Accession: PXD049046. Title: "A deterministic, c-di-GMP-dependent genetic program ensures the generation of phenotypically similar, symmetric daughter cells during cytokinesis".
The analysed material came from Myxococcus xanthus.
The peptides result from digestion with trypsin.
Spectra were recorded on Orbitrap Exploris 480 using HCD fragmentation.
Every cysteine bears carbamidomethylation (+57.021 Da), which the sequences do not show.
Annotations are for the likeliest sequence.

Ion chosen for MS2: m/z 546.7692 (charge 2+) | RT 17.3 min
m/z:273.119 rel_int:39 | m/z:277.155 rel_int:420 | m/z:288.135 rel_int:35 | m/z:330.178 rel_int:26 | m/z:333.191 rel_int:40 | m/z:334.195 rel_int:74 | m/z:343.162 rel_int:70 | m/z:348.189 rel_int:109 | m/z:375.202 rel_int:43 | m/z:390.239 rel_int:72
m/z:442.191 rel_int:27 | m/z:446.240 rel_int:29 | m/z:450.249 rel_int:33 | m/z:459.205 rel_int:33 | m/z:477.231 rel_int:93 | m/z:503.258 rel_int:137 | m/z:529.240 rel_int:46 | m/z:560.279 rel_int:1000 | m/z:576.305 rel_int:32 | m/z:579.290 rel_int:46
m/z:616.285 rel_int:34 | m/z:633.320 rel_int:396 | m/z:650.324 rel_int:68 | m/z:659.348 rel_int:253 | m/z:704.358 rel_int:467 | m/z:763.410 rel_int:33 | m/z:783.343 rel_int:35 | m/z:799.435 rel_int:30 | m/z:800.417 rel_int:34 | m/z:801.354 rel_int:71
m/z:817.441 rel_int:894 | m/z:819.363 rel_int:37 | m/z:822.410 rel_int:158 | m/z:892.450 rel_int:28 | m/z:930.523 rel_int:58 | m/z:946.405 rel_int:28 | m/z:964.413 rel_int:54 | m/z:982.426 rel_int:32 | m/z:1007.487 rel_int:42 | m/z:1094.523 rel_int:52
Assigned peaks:
m/z 450.25: y4
m/z 579.29: y5
m/z 650.32: y6
m/z 763.41: y7
m/z 892.45: y8
Assignment: EAELAEGFAR (confidence 0.90)
Elemental formula: C47H73N13O17; Error: -0.8 ppm; Explained intensity: 4%; Bonds covered: 5 of 9; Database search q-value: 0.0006; Neutral mass: 1091.524 Da; Residues the ladder does not order: E1-A2, G7-R10